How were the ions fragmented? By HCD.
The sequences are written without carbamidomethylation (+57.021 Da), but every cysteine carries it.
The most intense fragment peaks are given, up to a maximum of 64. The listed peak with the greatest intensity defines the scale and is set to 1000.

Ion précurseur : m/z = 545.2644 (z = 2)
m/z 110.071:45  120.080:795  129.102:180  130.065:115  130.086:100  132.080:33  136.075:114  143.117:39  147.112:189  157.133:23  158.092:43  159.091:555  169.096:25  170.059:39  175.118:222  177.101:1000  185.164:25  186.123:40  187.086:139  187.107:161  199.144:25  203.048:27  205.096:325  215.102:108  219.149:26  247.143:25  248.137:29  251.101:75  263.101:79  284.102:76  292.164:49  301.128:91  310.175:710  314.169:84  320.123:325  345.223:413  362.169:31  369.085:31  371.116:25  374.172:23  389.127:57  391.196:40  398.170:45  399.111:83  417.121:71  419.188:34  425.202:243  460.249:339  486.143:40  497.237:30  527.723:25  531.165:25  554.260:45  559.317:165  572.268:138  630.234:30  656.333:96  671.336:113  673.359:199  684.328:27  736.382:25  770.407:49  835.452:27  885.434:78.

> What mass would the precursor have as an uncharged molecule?
Applying (m/z − 1.00728) × 2 yields 1088.514 Da.

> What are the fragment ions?
immonium F = 120.080, y1-H2O = 129.102, y1-NH3 = 130.086, immonium Y = 136.075, y1 = 147.112, a2 = 177.101, b2-H2O = 187.086, internal DV-CO = 187.107, internal VV = 199.144, b2 = 205.096, internal DV = 215.102, internal VF-CO = 219.149, internal VF = 247.143, internal FD = 263.101, y2-H2O = 292.164, y2 = 310.175, internal DVV = 314.169, b3 = 320.123, internal FDV = 362.169, a4 = 391.196, b4 = 419.188, y3 = 425.202, y4-H2O = 554.260, y4 = 572.268, y5 = 671.336, y6 = 770.407, y7 = 885.434

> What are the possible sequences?
GFDVVFN(deam)YK - very high